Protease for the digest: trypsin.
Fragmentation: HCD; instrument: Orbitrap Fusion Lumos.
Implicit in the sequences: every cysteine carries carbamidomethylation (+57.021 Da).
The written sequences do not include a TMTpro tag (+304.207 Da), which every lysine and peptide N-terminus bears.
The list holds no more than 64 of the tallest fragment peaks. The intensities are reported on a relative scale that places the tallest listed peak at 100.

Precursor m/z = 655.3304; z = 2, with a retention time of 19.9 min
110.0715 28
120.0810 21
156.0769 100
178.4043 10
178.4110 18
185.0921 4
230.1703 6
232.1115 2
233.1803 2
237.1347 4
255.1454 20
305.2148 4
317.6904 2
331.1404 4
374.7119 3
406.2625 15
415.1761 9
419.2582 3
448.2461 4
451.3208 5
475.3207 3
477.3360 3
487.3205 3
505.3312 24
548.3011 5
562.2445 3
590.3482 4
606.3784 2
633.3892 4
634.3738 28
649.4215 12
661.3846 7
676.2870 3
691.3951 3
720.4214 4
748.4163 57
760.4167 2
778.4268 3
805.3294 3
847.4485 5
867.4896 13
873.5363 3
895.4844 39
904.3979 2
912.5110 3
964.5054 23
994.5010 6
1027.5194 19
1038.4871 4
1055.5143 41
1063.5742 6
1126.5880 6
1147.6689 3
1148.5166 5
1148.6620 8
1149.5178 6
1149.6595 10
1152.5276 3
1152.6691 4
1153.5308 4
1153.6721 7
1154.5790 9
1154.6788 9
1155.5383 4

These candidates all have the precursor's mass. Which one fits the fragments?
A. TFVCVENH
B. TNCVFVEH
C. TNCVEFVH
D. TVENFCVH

Option: D; peptide: TVENFCVH. Counting the matched b and y ions gives 4 for A, 4 for B, 6 for C and 14 for D.

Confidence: 99%
Marked peaks:
- 156.0769: y1
- 748.4163: b4
- 1055.5143: b6
- 895.4844: b5
- 110.0715: imm(H)
- 634.3738: b3
- 505.3312: b2
- 120.0810: imm(F)
- 255.1454: y2
- 1027.5194: a6
- 406.2625: b1
- 867.4896: a5
- 1154.5790: b7
- 415.1761: y3
- 1126.5880: a7
- 237.1347: y2-H2O
- 1038.4871: b6-NH3
- 720.4214: a4
- 305.2148: intact tag
- 676.2870: y5
- 562.2445: y4
- 805.3294: y6
- 487.3205: b2-H2O
- 477.3360: a2
- 904.3979: y7
- 606.3784: a3